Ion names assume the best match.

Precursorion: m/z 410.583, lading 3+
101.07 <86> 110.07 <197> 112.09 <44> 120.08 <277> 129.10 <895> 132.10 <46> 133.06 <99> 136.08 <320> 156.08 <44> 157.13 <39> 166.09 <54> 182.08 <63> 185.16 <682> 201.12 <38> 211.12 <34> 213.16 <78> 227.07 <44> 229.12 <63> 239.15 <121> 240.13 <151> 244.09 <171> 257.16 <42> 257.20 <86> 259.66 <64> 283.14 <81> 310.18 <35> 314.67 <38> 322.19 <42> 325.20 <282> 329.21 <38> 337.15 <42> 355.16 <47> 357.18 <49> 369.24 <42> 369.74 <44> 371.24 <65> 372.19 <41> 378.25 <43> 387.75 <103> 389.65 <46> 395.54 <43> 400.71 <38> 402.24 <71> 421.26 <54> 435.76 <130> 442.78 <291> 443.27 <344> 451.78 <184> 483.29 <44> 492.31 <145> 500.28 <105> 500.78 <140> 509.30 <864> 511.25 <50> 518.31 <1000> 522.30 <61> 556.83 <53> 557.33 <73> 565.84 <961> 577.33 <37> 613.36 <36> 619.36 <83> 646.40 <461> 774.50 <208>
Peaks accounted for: 101.07 is Imm-Q | 112.09 is Imm-R-NH3 | 120.08 is Imm-F | 166.09 is y1+ | 185.16 is a2+ | 201.12 is int ID-CO | 213.16 is b2+ | 229.12 is int ID | 244.09 is int DQ | 257.16 is int QK | 257.20 is int KK | 259.66 is y4++ | 322.19 is y2+ | 357.18 is int IDQ | 372.19 is int DQK | 387.75 is y6++ | 421.26 is y3+ | 443.27 is y7-NH3++ | 451.78 is y7++ | 500.28 is int DQKK | 500.78 is y8-NH3++ | 509.30 is y8++ | 518.31 is y4+ | 556.83 is y9-H2O++ | 557.33 is y9-NH3++ | 565.84 is y9++ | 646.40 is y5+ | 774.50 is y6+
Matches:
1. VIDQKKPVRF (0.99)
Elemental formula: C57H96N16O14; Calculated mass: 1228.7292 Da; Explained intensity: 62%; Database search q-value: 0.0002; Source protein: Obg-like ATPase 1 (OLA1, Q9NTK5); Taxon: Homo sapiens; Neutral mass: 1228.727 Da

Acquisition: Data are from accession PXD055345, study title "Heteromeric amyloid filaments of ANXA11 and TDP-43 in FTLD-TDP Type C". The sample analysed here came from Homo sapiens. The sample: material: prefrontal cortex, sarkosyl-insoluble filament extract; clinical group: FTLD-TDP type C; extract: sarkosyl-insoluble, chymotrypsin digest; fraction: 4. The protease used was chymotrypsin. Instrument and fragmentation method: Q Exactive Plus, HCD.